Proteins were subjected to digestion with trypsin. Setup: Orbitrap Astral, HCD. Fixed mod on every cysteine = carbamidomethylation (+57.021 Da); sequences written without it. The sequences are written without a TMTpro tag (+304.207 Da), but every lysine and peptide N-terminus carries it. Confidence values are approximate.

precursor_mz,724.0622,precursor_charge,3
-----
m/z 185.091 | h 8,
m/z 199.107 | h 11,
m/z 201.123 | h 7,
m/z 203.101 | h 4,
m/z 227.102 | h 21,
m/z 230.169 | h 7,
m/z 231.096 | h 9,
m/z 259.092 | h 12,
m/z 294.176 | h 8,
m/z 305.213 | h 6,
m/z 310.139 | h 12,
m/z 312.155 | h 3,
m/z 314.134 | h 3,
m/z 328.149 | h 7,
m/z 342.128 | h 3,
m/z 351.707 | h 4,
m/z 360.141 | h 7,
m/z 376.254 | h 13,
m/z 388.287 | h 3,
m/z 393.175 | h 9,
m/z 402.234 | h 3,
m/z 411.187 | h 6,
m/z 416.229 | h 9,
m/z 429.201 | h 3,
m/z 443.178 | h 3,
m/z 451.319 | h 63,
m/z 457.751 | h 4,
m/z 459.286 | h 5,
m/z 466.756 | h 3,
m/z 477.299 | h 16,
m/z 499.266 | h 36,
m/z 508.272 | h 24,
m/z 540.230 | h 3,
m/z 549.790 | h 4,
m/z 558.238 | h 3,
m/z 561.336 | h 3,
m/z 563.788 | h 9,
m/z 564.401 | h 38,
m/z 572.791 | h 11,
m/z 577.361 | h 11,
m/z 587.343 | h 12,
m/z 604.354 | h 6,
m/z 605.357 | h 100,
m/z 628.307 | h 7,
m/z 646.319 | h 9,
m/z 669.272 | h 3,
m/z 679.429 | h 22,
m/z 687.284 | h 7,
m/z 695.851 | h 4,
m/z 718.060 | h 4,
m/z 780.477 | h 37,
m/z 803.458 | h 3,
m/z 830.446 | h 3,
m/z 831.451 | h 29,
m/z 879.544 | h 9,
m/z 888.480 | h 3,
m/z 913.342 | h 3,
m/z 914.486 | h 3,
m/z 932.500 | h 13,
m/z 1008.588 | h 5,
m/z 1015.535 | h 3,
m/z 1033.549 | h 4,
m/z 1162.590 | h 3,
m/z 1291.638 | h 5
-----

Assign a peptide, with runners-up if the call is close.
ATQPETTEEVTDLK (high, 99%)

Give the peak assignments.
b3: 605.357
y1: 451.319
y2: 564.401
y4: 780.477
b5: 831.451
y3: 679.429
int(PE): 227.102
b2: 477.299
b1: 376.254
b6: 932.500
int(EE): 259.092
int(PET-H2O): 310.139
b3-H2O: 587.343
a3: 577.361
int(PE-CO): 199.107
int(ET): 231.096
y5: 879.544
int(TT-H2O): 185.091
int(PET): 328.149
int(VT): 201.123
int(TEE): 360.141
int(PETTEE): 687.284
cleaved tag: 305.213
b2-H2O: 459.286
b9: 1291.638
y6: 1008.588
int(TT): 203.101
precursor-H2O+++: 718.060
b7: 1033.549
b8: 1162.590
b6-H2O: 914.486
int(TEE-H2O): 342.128
a5: 803.458
b7-H2O: 1015.535
int(PETTE): 558.238

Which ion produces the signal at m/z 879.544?
m/z: 879.544 | Ion: y5 | Description: the last 5 residues (VTDLK), charge 1+

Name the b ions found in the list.
b1, b2, b3, b5, b6, b7, b8 and b9.

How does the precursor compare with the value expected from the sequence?
Against the calculated m/z of 724.0627, the error is -0.7 ppm.